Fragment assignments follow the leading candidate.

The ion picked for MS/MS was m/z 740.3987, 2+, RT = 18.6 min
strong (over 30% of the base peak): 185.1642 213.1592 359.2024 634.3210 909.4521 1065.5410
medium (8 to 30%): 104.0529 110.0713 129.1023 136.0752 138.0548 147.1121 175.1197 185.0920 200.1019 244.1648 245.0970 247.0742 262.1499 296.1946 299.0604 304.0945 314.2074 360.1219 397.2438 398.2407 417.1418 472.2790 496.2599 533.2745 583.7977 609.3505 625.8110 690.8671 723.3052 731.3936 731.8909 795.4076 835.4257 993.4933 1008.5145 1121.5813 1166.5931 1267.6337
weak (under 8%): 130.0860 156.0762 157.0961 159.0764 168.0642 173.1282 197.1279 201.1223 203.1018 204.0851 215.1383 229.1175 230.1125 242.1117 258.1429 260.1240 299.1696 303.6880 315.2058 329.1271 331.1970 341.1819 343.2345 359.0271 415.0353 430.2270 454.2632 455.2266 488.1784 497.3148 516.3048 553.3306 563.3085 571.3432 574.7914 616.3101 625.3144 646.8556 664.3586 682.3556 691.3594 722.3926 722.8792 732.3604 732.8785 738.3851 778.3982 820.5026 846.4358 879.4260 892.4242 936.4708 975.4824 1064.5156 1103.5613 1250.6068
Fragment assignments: 110.0713 = imm H | 129.1023 = int GV-28 | 157.0961 = int GV | 159.0764 = int TG | 175.1197 = y1 | 185.0920 = int PS | 185.1642 = a2 | 197.1279 = int LT-18 | 203.1018 = int TT | 213.1592 = b2 | 215.1383 = int LT | 242.1117 = int TTG-18 | 258.1429 = int TGV | 260.1240 = int TTG | 262.1499 = y2 | 296.1946 = b3-18 | 314.2074 = b3 | 359.2024 = y3 | 397.2438 = b4-18 | 454.2632 = b5-18 | 455.2266 = y8^2 | 472.2790 = b5 | 496.2599 = y4 | 533.2745 = y10^2 | 553.3306 = b6-18 | 571.3432 = b6 | 574.7914 = y11-18^2 | 583.7977 = y11^2 | 609.3505 = y5 | 625.3144 = y12-18^2 | 625.8110 = y12-17^2 | 634.3210 = y12^2 | 682.3556 = y13-17^2 | 690.8671 = y13^2 | 731.3936 = parent-18^2 | 731.8909 = parent-17^2 | 738.3851 = y6 | 795.4076 = y7 | 892.4242 = y8-17 | 909.4521 = y8 | 1008.5145 = y9 | 1065.5410 = y10 | 1121.5813 = b11 | 1166.5931 = y11 | 1250.6068 = y12-17 | 1267.6337 = y12
Candidate peptides:
  VLTTGVNGELHPSR | 99%
Modifications: none; Molecular formula: C63H106N20O21; Precursor mass error: -0.9 ppm; Matched intensity: 64%; Bonds covered: 13 of 13; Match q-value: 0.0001

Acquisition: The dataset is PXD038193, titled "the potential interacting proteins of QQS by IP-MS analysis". The sample analysed here came from Arabidopsis thaliana. Sample details: material: anthers; time: flower stage 12-15; genotype: QQS overexpression (35S:QQS-Flag); extract: anti-FLAG immunoprecipitation. The peptides result from digestion with trypsin. For these measurements the instrument was LTQ and fragmentation was done by HCD.